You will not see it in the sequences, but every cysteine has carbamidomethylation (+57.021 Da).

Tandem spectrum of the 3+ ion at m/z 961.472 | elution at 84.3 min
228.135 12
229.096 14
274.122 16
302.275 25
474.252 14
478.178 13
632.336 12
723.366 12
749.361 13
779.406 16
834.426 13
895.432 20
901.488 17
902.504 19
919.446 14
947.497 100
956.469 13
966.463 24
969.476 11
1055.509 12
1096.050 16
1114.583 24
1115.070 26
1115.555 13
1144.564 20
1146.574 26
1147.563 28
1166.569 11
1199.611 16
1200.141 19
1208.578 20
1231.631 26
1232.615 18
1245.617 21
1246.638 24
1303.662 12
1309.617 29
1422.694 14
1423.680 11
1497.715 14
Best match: AAMM(+15.99)GITGLVTHNFLTGGM(+15.99)PAFEQISR, probability 85%; AAM(+15.99)MGITGLVTHNFLTGGM(+15.99)PAFEQISR, probability 5%
Same sequence; the site is what is uncertain.
Chemical formula: C125H200N34O38S3 | Explained intensity: 45% | Bonds covered: 11 of 26 | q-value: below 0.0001 | Source protein: Light harvesting complex protein (LHCP23, D7G8V9) | Protein's organism: Ectocarpus siliculosus
Identified fragments under the best match:
* 947.497 = y(8)
* 1309.617 = y(12)
* 1231.631 = y(23)++
* 1146.574 = y(21)++
* 1114.583 = y(21)-CH4SO++
* 1245.617 = y(12)-CH4SO
* 1208.578 = y(11)
* 274.122 = b(3)
* 779.406 = y(6)
* 1096.050 = y(20)++
* 1422.694 = y(13)
* 474.252 = y(8)++
* 478.178 = b(5)
* 632.336 = y(5)

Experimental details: Species: Ectocarpus siliculosus. Experimental condition: strain: Ec32; material: histones from isolated nuclei; extract: acid-extracted histones, SDS-PAGE gel band, protease digest. The peptides result from digestion with trypsin. Precursors were fragmented using HCD; instrument: Q Exactive HF-X.